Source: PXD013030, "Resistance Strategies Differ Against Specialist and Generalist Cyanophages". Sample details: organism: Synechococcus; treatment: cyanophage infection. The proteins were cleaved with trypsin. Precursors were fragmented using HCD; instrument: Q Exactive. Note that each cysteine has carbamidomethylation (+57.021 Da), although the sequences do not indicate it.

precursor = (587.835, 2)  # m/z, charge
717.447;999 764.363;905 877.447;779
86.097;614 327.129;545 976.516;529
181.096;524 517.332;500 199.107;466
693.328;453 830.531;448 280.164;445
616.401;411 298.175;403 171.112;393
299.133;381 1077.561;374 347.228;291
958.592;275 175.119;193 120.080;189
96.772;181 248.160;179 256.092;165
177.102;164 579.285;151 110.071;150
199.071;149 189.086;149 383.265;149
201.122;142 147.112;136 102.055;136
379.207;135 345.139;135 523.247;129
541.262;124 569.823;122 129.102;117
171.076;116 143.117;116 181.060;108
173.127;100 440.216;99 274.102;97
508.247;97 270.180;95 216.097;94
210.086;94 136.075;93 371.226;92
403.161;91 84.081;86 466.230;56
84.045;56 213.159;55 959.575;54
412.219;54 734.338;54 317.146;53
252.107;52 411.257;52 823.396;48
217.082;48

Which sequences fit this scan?
ESGALTVGIVTK
Assignment confidence: 99%

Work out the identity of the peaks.
84.045 = E-H2O immonium | 84.081 = K-NH3 immonium | 86.097 = L/I immonium | 102.055 = a1 | 129.102 = y1-H2O | 147.112 = y1 | 189.086 = a2 | 199.071 = b2-H2O | 216.097 = internal SGA | 217.082 = b2 | 248.160 = y2 | 256.092 = b3-H2O | 270.180 = internal VGI | 274.102 = b3 | 317.146 = a4 | 327.129 = b4-H2O | 345.139 = b4 | 347.228 = y3 | 371.226 = internal LTVG | 440.216 = b5-H2O | 517.332 = y5 | 541.262 = b6-H2O | 616.401 = y6 | 717.447 = y7 | 830.531 = y8 | 958.592 = y10

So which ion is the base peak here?
The identity of the m/z 717.447 peak is y7: the last 7 residues (TVGIVTK), charge 1+.

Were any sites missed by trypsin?
There are none.

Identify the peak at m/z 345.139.
The signal at m/z 345.139 is annotated b4: the first 4 residues (ESGA), charge 1+.

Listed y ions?
y1, y2, y3, y5, y6, y7, y8 and y10.